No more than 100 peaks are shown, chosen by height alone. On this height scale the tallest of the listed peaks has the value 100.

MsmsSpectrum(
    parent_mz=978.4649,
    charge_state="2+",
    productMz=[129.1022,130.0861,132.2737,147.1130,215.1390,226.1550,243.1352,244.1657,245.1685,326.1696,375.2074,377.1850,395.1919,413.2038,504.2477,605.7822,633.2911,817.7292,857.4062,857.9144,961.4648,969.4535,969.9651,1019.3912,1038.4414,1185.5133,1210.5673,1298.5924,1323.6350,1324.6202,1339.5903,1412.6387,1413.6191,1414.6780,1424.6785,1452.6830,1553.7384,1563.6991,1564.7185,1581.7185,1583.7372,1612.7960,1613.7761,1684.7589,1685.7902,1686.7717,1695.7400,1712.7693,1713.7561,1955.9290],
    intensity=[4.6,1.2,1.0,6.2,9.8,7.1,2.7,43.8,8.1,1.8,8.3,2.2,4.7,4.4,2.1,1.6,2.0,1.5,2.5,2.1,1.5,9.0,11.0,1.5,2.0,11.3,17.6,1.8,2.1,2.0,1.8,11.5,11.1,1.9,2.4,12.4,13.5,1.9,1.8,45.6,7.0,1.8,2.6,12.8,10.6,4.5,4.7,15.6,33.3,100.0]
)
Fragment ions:
| m/z | ion |
|---|---|
| 129.1022 | y1-H2O |
| 130.0861 | y1-NH3 |
| 147.1130 | y1 |
| 215.1390 | a2 |
| 226.1550 | y2-H2O |
| 243.1352 | b2 |
| 244.1657 | y2 |
| 245.1685 | y2 isotope |
| 326.1696 | b3-H2O |
| 375.2074 | y3 |
| 413.2038 | b4-H2O |
| 504.2477 | y4 |
| 633.2911 | y5 |
| 857.4062 | y15++ |
| 857.9144 | y15++ isotope |
| 969.4535 | p-H2O++ |
| 1185.5133 | y10 |
| 1210.5673 | b11 |
| 1298.5924 | y11 |
| 1323.6350 | b12 |
| 1412.6387 | y12 |
| 1452.6830 | b13 |
| 1553.7384 | a14 |
| 1563.6991 | b14-H2O |
| 1581.7185 | b14 |
| 1695.7400 | b15-NH3 |
| 1712.7693 | b15 |
| 1955.9290 | p |
Top candidate: ELTSINLSSNEIEEMPK with a sodium ion in place of a proton (+21.982 Da) (unlocalised) [90%]
Source protein: Leucine-rich repeat-containing protein 47-like (LOC113495731, A0A7E5VQ37); Measured neutral mass: 1954.915 Da

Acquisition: Organisms in this study: Spodoptera frugiperda and Trichoplusia ni. The sample: strain: High Five; material: cells; extract: tryptic peptides, high pH reversed-phase prefractionated; method: MaxQuant Andromeda peak list, HCD FTMS. Proteolytic enzyme: trypsin. These are deconvoluted peaks, so an ion of higher charge, the precursor included, can appear at its 1+ m/z.